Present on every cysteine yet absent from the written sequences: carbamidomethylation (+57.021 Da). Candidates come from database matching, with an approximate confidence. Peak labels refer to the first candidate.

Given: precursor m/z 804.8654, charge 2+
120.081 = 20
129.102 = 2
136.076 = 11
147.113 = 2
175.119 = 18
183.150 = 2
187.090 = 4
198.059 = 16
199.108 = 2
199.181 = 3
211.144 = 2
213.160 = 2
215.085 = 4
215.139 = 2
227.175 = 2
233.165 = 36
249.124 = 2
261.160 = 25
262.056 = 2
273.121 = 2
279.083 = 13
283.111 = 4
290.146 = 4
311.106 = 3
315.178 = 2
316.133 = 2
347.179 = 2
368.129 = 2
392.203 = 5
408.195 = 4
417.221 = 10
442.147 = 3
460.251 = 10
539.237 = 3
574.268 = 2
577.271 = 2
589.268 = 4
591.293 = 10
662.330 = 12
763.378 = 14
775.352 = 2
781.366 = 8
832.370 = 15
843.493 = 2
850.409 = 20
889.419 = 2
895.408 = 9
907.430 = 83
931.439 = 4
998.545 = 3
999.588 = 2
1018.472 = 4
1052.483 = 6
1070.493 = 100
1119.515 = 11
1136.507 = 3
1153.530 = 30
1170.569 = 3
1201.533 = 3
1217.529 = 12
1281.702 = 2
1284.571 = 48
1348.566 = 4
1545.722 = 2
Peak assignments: 175.119 is y1; 290.146 is y2; 460.251 is y4; 591.293 is y5; 662.330 is y6; 763.378 is y7; 850.409 is y8; 907.430 is y9; 1070.493 is y10; 1217.529 is y11; 1348.566 is y12; 261.160 is b2; 392.203 is b3; 539.237 is b4; 273.121 is y2-NH3; 574.268 is y5-NH3; 889.419 is y9-H2O; 1052.483 is y10-H2O; 1153.530 is y11-CH4SO; 1284.571 is y12-CH4SO; 233.165 is a2; 279.083 is MM(ox) internal; 283.111 is M(ox)Y-CO internal; 311.106 is M(ox)Y internal; 368.129 is M(ox)YG internal; 442.147 is MM(ox)Y internal; 120.081 is immonium F; 136.076 is immonium Y
Top hit: FIMM(ox)YGSTAMGIDR
Confidence in the match: fairly confident
Other contenders: FIM(ox)MYGSTAMGIDR (doubtful)
Positional isomers that this scan does not fully resolve.
Modified residues: oxidation on M4
Share of listed intensity explained: 78%
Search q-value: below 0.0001
Measured neutral mass: 1607.716 Da
Order not shown by the fragments: F1-I2, G11-I12

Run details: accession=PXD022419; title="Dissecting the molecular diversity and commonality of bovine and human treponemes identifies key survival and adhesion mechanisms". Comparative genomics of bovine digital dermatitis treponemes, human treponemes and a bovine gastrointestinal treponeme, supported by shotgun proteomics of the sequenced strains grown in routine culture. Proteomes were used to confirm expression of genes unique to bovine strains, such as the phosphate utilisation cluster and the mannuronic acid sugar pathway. Conditions of this sample: organism: Treponema phagedenis; material: cell pellet. The digest was prepared with trypsin. The instrument in this experiment was Q Exactive.